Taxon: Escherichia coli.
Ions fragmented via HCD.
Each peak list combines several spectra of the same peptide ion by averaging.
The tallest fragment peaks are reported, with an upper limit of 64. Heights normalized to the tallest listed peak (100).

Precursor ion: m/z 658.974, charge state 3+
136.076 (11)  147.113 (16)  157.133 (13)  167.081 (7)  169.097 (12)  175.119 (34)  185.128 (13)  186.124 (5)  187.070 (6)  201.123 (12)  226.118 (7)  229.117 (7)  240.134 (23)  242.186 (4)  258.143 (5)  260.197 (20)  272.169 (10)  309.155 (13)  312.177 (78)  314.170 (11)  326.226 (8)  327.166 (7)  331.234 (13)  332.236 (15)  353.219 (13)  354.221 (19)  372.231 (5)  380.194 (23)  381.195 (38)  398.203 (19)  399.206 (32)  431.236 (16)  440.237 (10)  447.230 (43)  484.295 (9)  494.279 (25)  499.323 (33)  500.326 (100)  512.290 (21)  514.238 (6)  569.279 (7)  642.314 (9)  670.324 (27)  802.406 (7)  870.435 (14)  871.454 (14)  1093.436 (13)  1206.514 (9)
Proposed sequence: Q(pyro)MNDEIHQNLVGVSN(deam)HR
Certainty: probable, 90%
Close rivals: n/a
Mods: cyclisation to pyroglutamate on Q1 and deamidation on N15
Formula: C81H127N27O29S
Calculated monoisotopic mass: 1973.9014 Da
Matched intensity: 22%
Cleavages seen: 6 of 16
Taxon: Escherichia coli
Assignments: y1 (175.119) | y2 (312.177) | int. EIH (380.194) | y4 (514.238) | y6 (670.324) | b9 (1093.436) | b10 (1206.514)